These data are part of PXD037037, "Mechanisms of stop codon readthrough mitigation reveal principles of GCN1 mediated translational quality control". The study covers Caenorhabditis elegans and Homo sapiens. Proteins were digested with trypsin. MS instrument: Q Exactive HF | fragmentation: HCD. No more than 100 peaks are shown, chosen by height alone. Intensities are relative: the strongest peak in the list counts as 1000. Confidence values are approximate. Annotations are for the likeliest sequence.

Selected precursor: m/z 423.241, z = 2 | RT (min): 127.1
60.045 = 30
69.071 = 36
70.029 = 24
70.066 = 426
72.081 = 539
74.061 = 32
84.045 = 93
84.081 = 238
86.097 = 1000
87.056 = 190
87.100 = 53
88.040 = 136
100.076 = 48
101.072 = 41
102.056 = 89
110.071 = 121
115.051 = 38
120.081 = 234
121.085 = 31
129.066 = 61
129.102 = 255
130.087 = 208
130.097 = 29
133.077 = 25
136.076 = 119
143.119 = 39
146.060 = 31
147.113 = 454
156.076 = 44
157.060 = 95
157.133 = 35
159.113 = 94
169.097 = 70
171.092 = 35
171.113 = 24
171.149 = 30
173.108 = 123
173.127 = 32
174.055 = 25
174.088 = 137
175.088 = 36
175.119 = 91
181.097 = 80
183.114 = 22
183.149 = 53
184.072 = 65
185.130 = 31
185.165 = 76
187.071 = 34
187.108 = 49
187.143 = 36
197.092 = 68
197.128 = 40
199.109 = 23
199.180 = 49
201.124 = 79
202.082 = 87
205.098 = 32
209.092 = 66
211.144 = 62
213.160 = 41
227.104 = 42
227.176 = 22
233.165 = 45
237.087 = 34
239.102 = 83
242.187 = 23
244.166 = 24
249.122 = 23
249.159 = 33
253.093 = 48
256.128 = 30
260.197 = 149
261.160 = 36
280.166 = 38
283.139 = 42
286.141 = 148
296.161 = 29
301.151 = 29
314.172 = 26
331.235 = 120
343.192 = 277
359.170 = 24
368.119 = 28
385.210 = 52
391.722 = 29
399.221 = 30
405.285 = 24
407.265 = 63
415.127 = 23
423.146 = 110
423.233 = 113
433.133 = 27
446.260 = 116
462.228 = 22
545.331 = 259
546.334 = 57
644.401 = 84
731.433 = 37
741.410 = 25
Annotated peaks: y1+ = 147.113 | y2+ = 260.197 | y3+ = 331.235 | y4+ = 446.260 | y5+ = 545.331 | y6+ = 644.401 | y7+ = 731.433 | b2+ = 202.082 | b3+ = 301.151 | y1-H2O+ = 129.102 | y1-NH3+ = 130.087 | y2-H2O+ = 242.187 | b2-H2O+ = 184.072 | b3-H2O+ = 283.139 | a1+ = 87.056 | a2+ = 174.088 | int(AL-CO) = 157.133 | int(SV-CO) = 159.113 | int(SV-H2O) = 169.097 | int(AL) = 185.130 | int(DA) = 187.071 | int(SV) = 187.108 | int(VDA) = 286.141 | int(VVD) = 314.172 | int(VVDA) = 385.210 | immonium S = 60.045 | immonium V = 72.081 | immonium K-NH3 = 84.081 | immonium L/I = 86.097 | immonium D = 88.040 | immonium L/I M+1 = 87.100 | y5+ M+1 = 546.334
Top candidate: NSVVDALK (99%)
Calculated monoisotopic mass: 844.4654 Da | Matched intensity: 54% | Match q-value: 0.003 | Protein: Large ribosomal subunit protein P2 (rplp-2.1, O01504) | Neutral mass: 844.467 Da | Peptide ends: one end was not made by the enzyme | Order not shown by the fragments: none